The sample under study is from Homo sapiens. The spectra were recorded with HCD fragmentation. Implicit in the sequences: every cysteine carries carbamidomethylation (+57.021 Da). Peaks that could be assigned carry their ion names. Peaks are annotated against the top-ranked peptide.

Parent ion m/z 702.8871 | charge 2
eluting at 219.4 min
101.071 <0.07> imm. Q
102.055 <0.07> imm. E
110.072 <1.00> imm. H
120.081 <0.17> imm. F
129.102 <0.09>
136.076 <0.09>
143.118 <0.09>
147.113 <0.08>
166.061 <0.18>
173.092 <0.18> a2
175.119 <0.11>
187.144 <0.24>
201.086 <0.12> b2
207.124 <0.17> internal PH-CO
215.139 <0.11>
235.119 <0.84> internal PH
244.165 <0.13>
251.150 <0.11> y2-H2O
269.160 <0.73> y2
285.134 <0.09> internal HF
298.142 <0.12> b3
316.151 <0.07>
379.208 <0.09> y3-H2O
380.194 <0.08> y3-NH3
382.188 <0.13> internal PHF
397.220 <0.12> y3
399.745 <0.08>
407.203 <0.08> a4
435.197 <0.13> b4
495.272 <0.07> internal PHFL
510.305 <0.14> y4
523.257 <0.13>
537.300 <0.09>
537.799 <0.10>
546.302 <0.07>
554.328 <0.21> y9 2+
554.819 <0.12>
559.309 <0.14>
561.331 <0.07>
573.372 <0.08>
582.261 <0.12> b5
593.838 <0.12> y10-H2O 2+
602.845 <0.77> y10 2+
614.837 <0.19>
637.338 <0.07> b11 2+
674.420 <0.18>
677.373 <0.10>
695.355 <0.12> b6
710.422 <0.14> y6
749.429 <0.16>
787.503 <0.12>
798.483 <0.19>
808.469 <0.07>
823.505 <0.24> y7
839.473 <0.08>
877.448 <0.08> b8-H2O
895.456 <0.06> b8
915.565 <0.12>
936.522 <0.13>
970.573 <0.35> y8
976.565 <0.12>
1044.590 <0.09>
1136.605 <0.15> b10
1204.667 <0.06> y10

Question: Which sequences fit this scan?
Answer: AEPHFLSILQHL
Match confidence: secure
Lower-ranked matches: -

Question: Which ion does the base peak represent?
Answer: For m/z 110.072, the assignment is imm. H: the immonium ion of histidine.

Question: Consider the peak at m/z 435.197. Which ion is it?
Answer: The ion observed at m/z 435.197 is b4. It represents the first 4 residues (AEPH), charge 1+.